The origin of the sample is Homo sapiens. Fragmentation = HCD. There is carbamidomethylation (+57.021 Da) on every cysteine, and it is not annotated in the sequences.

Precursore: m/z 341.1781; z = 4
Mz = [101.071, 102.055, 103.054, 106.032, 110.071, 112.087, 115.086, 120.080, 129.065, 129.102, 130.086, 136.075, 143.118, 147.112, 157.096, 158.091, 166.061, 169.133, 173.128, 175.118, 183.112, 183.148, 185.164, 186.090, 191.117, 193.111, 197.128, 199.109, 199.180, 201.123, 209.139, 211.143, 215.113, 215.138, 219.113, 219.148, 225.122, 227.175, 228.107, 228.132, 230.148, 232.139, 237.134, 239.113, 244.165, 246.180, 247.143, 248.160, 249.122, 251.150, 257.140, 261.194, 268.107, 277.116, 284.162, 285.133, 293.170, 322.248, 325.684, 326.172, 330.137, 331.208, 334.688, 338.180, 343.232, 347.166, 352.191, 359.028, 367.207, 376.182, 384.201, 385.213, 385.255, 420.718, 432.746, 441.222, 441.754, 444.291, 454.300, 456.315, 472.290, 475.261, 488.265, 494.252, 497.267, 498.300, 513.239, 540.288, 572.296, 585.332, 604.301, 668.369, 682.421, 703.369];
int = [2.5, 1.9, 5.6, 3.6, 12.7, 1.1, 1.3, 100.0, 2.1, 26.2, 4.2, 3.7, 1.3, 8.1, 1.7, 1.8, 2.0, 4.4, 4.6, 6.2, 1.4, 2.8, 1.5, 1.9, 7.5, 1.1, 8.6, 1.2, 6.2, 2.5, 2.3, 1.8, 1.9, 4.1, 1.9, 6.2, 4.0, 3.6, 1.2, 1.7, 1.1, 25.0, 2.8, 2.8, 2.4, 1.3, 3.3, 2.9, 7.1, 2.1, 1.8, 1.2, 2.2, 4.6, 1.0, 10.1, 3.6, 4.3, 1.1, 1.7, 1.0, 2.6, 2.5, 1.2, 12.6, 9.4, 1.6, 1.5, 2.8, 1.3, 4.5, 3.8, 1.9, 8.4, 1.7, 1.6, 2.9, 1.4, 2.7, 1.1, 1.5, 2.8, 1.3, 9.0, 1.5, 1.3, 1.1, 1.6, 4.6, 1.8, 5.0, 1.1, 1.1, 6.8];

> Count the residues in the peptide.
Residues: 12.

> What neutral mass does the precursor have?
Multiplying (m/z − 1.00728) by 4 gives a neutral mass of 1360.683 Da.

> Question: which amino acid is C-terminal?
The residue is arginine (R).

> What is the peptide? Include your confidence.
FAGVFHVEKN(+0.98)GR (99%)

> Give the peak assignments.
101.071	internal AG-CO
102.055	imm. E
110.071	imm. H
112.087	imm. R-NH3
120.080	imm. F
129.065	internal AG
129.102	internal GV-CO
157.096	internal GV
158.091	y1-NH3
175.118	y1
191.117	a2
209.139	internal HV-CO
215.113	y2-NH3
219.113	b2
219.148	internal VF-CO
228.132	internal AGV
232.139	y2
237.134	internal HV
247.143	internal VF
257.140	internal FH-CO
285.133	internal FH
330.137	y3-NH3
347.166	y3
352.191	y6²⁺
384.201	internal VFH
420.718	y7²⁺
441.222	internal GVFH
475.261	y4
494.252	y8²⁺
572.296	y10²⁺
604.301	y5
703.369	y6